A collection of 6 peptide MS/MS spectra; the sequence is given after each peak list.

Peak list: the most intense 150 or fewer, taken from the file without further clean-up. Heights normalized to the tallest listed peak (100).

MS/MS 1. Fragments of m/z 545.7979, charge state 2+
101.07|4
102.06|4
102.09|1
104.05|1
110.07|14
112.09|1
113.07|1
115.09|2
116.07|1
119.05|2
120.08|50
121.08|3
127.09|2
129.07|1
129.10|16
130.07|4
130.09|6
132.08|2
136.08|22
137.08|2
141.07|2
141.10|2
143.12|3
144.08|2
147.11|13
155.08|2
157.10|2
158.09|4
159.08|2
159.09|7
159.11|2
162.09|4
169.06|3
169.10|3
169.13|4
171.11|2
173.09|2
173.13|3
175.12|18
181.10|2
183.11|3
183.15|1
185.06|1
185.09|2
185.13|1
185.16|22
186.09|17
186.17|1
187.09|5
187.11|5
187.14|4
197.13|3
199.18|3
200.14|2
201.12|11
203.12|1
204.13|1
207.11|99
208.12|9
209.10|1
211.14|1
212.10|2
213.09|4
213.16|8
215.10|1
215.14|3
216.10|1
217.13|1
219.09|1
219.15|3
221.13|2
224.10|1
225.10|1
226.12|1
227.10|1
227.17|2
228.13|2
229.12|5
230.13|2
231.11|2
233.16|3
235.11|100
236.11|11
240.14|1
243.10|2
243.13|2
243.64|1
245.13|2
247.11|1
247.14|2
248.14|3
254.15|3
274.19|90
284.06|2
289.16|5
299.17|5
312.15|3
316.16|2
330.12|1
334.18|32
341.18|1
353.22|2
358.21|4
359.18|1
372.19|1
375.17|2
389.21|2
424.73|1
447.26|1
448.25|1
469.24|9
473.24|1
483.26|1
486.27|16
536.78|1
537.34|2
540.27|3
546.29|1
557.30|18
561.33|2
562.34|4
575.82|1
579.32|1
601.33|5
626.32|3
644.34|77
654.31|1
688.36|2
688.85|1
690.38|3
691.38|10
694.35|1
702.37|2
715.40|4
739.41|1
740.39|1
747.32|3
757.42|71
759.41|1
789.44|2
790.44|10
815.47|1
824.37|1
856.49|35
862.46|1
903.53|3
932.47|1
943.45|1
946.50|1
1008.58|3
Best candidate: SFVLSAPDVR, probability 0.99
Matched intensity: 70%
Protein: Uncharacterized protein col6a3 isoform X1 (col6a3, A0AC58GGD6)
Residues whose order the peaks leave open: S1-F2
Ion assignments: 112.09 (immonium R-NH3) | 120.08 (immonium F) | 121.08 (immonium F 13C) | 141.07 (int SA-H2O) | 141.10 (int AP-CO) | 158.09 (y1-NH3) | 159.08 (int SA) | 169.10 (int AP) | 173.13 (int LS-CO) | 175.12 (y1) | 183.11 (int LS-H2O) | 185.09 (int PD-CO) | 185.16 (int VL-CO) | 186.17 (int VL-CO 13C) | 187.11 (int DV-CO) | 201.12 (int LS) | 207.11 (a2) | 208.12 (a2 13C) | 213.09 (int PD) | 213.16 (int VL) | 215.10 (int DV) | 219.15 (int FV-CO) | 235.11 (b2) | 236.11 (b2 13C) | 247.14 (int FV) | 274.19 (y2) | 312.15 (int PDV) | 316.16 (b3-H2O) | 334.18 (b3) | 372.19 (y3-NH3) | 389.21 (y3) | 447.26 (b4) | 469.24 (y4-NH3) | 486.27 (y4) | 540.27 (y5-NH3) | 557.30 (y5) | 644.34 (y6) | 739.41 (y7-H2O) | 740.39 (y7-NH3) | 757.42 (y7) | 856.49 (y8)

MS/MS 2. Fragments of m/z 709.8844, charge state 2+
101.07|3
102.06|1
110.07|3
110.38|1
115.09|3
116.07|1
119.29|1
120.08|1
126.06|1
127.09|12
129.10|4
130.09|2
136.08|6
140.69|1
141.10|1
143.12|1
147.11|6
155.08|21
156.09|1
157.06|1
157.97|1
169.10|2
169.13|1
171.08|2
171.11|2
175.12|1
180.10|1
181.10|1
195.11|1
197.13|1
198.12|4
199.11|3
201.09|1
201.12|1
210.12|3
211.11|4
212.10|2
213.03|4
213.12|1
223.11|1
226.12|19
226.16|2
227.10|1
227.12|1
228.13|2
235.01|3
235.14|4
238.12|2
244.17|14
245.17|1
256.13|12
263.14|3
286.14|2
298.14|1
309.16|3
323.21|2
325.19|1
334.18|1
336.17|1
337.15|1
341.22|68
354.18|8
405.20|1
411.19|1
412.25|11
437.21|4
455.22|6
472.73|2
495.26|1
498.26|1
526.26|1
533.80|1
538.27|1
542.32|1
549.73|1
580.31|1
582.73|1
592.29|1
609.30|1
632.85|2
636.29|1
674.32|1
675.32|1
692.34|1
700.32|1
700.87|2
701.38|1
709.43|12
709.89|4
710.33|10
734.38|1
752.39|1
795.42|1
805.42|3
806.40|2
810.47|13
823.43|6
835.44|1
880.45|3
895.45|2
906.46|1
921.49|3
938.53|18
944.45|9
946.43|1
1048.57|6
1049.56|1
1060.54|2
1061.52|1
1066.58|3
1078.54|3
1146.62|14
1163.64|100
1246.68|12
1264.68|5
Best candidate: GPTPQQTPTVAPPK, probability 0.99
Matched intensity: 74%
Protein: Splicing factor, proline- and glutamine-rich (sfpq, A0A8M1PEX4)
Residues whose order the peaks leave open: G1-P2, T7-V10
Ion assignments: 101.07 (immonium Q) | 127.09 (a2) | 129.10 (y1-H2O) | 130.09 (y1-NH3) | 141.10 (int AP-CO) | 143.12 (int VA-CO) | 147.11 (y1) | 155.08 (b2) | 156.09 (b2 13C) | 169.10 (int AP) | 171.11 (int VA) | 181.10 (int PT-H2O) | 195.11 (int PP) | 198.12 (int PQ-CO) | 199.11 (int PT) | 201.12 (int TV) | 226.12 (int PQ) | 226.16 (y2-H2O) | 227.12 (int PQ 13C) | 228.13 (a3) | 238.12 (b3-H2O) | 244.17 (y2) | 245.17 (y2 13C) | 256.13 (b3) | 323.21 (y3-H2O) | 341.22 (y3) | 354.18 (int PQQ) | 412.25 (y4) | 455.22 (int TPQQ) | 533.80 (y10^2) | 609.30 (b6) | 632.85 (y12^2) | 692.34 (b7-H2O) | 709.89 (precursor^2) | 810.47 (y8) | 938.53 (y9) | 1048.57 (y10-H2O) | 1049.56 (y10-NH3) | 1060.54 (b11-H2O) | 1061.52 (b11-NH3) | 1066.58 (y10) | 1146.62 (y11-NH3) | 1163.64 (y11) | 1246.68 (y12-H2O) | 1264.68 (y12)

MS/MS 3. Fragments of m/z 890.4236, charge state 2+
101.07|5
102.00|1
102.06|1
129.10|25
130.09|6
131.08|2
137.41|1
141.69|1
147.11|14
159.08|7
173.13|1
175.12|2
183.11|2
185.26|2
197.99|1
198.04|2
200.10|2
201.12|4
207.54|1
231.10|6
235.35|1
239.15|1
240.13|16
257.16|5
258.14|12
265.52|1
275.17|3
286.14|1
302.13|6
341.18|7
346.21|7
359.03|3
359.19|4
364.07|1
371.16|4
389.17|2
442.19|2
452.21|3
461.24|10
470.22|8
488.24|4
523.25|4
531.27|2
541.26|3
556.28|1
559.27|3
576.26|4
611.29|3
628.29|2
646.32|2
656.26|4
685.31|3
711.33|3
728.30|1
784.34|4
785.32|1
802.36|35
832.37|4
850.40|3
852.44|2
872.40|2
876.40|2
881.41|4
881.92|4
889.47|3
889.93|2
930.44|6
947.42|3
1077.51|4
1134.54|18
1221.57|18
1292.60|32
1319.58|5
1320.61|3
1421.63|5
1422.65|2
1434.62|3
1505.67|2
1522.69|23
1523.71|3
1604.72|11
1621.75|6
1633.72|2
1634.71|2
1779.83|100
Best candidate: GTVTEASGFKPEDDAQK, probability 0.99
Matched intensity: 89%
Protein: Annexin A4 isoform X1 (anxa4, A0AC58GJ28)
Residues whose order the peaks leave open: G1-T2, P11-E12
Ion assignments: 101.07 (immonium Q) | 102.06 (immonium E) | 129.10 (y1-H2O) | 130.09 (y1-NH3) | 131.08 (a2) | 147.11 (y1) | 159.08 (b2) | 173.13 (int TV-CO) | 183.11 (int TV-H2O) | 200.10 (int AQ) | 201.12 (int TV) | 231.10 (int TE) | 240.13 (b3-H2O) | 257.16 (y2-H2O) | 258.14 (b3) | 275.17 (y2) | 302.13 (int TEA) | 341.18 (b4-H2O) | 346.21 (y3) | 359.19 (b4) | 461.24 (y4) | 470.22 (b5-H2O) | 488.24 (b5) | 531.27 (a6) | 541.26 (b6-H2O) | 559.27 (b6) | 576.26 (y5) | 611.29 (y11^2) | 628.29 (b7-H2O) | 646.32 (b7) | 685.31 (b8-H2O) | 711.33 (y13^2) | 784.34 (y7-H2O) | 785.32 (y7-NH3) | 802.36 (y7) | 832.37 (b9-H2O) | 850.40 (b9) | 881.41 (precursor-H2O^2) | 881.92 (precursor-NH3^2) | 930.44 (y8) | 1077.51 (y9) | 1134.54 (y10) | 1221.57 (y11) | 1292.60 (y12) | 1319.58 (b13) | 1421.63 (y13) | 1434.62 (b14) | 1505.67 (b15) | 1522.69 (y14) | 1523.71 (y14 13C) | 1604.72 (y15-NH3) | 1621.75 (y15) | 1633.72 (b16) | 1779.83 (precursor)

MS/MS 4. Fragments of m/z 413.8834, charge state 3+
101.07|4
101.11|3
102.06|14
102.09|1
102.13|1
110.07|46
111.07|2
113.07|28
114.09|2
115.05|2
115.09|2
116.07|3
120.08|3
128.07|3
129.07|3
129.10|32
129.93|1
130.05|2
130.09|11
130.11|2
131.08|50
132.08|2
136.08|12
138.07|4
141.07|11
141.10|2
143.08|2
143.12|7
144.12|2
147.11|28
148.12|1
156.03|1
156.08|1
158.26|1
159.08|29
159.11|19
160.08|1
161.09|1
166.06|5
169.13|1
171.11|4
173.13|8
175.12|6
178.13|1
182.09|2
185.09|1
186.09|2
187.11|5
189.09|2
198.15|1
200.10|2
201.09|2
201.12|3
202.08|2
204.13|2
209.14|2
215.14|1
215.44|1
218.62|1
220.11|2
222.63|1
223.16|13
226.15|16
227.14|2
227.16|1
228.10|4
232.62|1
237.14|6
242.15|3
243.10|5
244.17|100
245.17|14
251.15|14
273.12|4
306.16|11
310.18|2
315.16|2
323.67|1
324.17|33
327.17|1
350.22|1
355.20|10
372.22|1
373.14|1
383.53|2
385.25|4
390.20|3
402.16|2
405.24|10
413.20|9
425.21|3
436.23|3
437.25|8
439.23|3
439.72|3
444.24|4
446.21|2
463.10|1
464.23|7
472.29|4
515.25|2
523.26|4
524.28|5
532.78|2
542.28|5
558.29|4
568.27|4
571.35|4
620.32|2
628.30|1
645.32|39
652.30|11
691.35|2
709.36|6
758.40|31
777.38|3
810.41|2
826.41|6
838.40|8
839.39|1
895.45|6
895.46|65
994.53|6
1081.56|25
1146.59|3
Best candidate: GTSVHISNAEPK, probability 0.99
Matched intensity: 72%
Protein: TAR DNA binding protein, like isoform X1 (tardbpa, A0AC58IJ45)
Residues whose order the peaks leave open: G1-T2
Ion assignments: 101.11 (immonium K) | 102.06 (immonium E) | 110.07 (immonium H) | 111.07 (immonium H 13C) | 129.10 (y1-H2O) | 130.09 (y1-NH3) | 131.08 (a2) | 132.08 (a2 13C) | 141.07 (b2-H2O) | 147.11 (y1) | 148.12 (y1 13C) | 159.08 (b2) | 160.08 (b2 13C) | 161.09 (int TS-CO) | 173.13 (int IS-CO) | 186.09 (int NA) | 187.11 (y3^2) | 189.09 (int TS) | 201.09 (int AE) | 201.12 (int IS) | 202.08 (int SN) | 209.14 (int VH-CO) | 222.63 (y4^2) | 223.16 (int HI-CO) | 226.15 (y2-H2O) | 227.14 (y2-NH3) | 227.16 (y2-H2O 13C) | 228.10 (b3-H2O) | 232.62 (b5-H2O^2) | 237.14 (int VH) | 244.17 (y2) | 245.17 (y2 13C) | 251.15 (int HI) | 273.12 (int SNA) | 306.16 (int SVH-H2O) | 315.16 (int ISN) | 324.17 (int SVH) | 327.17 (b4-H2O) | 350.22 (int VHI) | 355.20 (y3-H2O) | 402.16 (int SNAE) | 425.21 (b9-H2O^2) | 437.25 (int SVHI) | 439.23 (y8-H2O^2) | 439.72 (y8-NH3^2) | 444.24 (y4) | 464.23 (b5-H2O) | 558.29 (y5) | 620.32 (precursor^2) | 645.32 (y6) | 758.40 (y7) | 895.46 (y8) | 994.53 (y9) | 1081.56 (y10)

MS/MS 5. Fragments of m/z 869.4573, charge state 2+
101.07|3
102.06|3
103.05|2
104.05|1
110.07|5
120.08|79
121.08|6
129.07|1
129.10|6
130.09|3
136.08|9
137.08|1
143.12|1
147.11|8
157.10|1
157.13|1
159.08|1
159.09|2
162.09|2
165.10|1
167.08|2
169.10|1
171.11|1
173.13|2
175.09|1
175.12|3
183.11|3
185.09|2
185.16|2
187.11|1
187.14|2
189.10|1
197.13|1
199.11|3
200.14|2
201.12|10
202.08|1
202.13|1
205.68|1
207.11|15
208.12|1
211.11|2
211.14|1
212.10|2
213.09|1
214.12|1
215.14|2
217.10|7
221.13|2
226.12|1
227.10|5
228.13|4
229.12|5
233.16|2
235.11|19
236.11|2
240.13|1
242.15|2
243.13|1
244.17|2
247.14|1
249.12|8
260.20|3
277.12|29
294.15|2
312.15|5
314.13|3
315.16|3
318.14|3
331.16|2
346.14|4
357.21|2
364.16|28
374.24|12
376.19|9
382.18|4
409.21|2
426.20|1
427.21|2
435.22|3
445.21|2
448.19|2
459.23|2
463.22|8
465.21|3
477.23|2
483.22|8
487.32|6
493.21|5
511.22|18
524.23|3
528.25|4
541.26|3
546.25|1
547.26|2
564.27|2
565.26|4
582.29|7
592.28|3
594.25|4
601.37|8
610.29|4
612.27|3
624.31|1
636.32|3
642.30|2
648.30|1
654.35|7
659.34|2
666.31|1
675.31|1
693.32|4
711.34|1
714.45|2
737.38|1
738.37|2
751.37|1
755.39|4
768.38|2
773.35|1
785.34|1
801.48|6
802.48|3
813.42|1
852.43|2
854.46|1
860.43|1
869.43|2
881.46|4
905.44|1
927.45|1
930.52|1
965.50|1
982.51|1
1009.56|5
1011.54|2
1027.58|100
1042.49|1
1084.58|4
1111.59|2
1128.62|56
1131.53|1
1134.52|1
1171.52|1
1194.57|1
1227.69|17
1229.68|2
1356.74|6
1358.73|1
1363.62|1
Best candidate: FSFEVTPESLNINLK, probability 0.99
Matched intensity: 77%
Protein: Titin isoform X1 (ttn.1, A0AC58GHJ4)
Residues whose order the peaks leave open: F1-S2
Ion assignments: 102.06 (immonium E) | 120.08 (immonium F) | 121.08 (immonium F 13C) | 129.10 (y1-H2O) | 130.09 (y1-NH3) | 147.11 (y1) | 171.11 (int TP-CO) | 173.13 (int VT-CO) | 183.11 (int VT-H2O) | 199.11 (int TP) | 200.14 (int LN-CO) | 201.12 (int VT) | 202.13 (int VT 13C) | 207.11 (a2) | 208.12 (a2 13C) | 211.11 (int EV-H2O) | 217.10 (b2-H2O) | 227.10 (int PE) | 228.13 (int LN) | 229.12 (int EV) | 235.11 (b2) | 236.11 (b2 13C) | 249.12 (int FE-CO) | 260.20 (y2) | 277.12 (int FE) | 314.13 (int PES) | 315.16 (int SLN) | 357.21 (y3-NH3) | 364.16 (b3-H2O) | 374.24 (y3) | 376.19 (int FEV) | 382.18 (b3) | 463.22 (int SFEV) | 477.23 (int FEVT) | 483.22 (a4) | 487.32 (y4) | 493.21 (b4-H2O) | 511.22 (b4) | 541.26 (int PESLN) | 582.29 (a5) | 592.28 (b5-H2O) | 601.37 (y5) | 610.29 (b5) | 654.35 (int PESLNI) | 693.32 (b6-H2O) | 711.34 (b6) | 714.45 (y6) | 801.48 (y7) | 930.52 (y8) | 1009.56 (y9-H2O) | 1027.58 (y9) | 1111.59 (y10-NH3) | 1128.62 (y10) | 1227.69 (y11) | 1356.74 (y12)

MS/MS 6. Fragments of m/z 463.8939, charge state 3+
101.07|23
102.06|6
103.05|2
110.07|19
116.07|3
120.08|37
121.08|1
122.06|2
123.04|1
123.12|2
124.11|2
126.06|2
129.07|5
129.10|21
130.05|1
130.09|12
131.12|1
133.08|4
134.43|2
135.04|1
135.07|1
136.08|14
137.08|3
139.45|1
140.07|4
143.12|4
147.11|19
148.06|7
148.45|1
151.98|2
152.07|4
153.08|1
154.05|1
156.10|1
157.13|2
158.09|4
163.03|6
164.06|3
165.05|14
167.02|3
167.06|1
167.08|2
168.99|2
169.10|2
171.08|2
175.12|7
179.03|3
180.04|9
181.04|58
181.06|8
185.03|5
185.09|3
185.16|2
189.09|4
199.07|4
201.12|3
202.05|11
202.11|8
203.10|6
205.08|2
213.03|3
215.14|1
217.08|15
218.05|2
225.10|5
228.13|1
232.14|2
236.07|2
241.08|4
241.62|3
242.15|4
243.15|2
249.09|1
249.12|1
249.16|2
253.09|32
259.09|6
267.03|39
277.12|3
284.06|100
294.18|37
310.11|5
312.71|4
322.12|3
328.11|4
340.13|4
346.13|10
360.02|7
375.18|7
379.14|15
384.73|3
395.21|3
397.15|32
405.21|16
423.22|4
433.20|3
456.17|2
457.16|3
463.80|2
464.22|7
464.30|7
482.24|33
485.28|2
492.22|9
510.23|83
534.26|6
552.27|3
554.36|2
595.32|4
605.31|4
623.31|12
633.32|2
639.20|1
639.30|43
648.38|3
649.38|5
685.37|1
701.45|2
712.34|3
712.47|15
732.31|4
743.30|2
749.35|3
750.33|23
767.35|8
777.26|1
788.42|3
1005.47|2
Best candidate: DHSGLLQSEEFK, probability 0.99
Matched intensity: 54%
Protein: Alpha-actinin-4 isoform X2 (actn4, A0A8M9QL95)
Residues whose order the peaks leave open: D1-H2
Ion assignments: 101.07 (immonium Q) | 102.06 (immonium E) | 110.07 (immonium H) | 120.08 (immonium F) | 121.08 (immonium F 13C) | 129.10 (y1-H2O) | 130.09 (y1-NH3) | 147.11 (y1) | 189.09 (int SE-CO) | 199.07 (int SE-H2O) | 217.08 (int SE) | 225.10 (a2) | 241.08 (int EE-H2O) | 242.15 (int LQ) | 249.12 (int EF-CO) | 253.09 (b2) | 259.09 (int EE) | 277.12 (int EF) | 294.18 (y2) | 322.12 (b3-H2O) | 328.11 (int SEE-H2O) | 340.13 (b3) | 346.13 (int SEE) | 375.18 (y6-H2O^2) | 379.14 (b4-H2O) | 397.15 (b4) | 405.21 (y3-H2O) | 423.22 (y3) | 482.24 (a5) | 492.22 (b5-H2O) | 510.23 (b5) | 534.26 (y4-H2O) | 552.27 (y4) | 595.32 (a6) | 605.31 (b6-H2O) | 623.31 (b6) | 639.30 (y5) | 749.35 (y6-H2O) | 750.33 (y6-NH3) | 767.35 (y6)

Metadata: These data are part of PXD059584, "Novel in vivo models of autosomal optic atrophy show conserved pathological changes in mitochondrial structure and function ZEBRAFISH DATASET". Sample organism: Danio rerio. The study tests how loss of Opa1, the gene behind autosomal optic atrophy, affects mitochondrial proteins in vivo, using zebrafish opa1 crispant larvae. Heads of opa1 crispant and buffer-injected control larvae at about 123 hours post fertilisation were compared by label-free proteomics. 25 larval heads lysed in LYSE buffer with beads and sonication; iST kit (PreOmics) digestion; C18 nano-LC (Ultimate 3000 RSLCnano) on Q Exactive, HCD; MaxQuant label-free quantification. Protease: trypsin. Mass spectrometer used: Q Exactive. Fragment m/z values are singly charged equivalents where a charge could be assigned, and as recorded otherwise.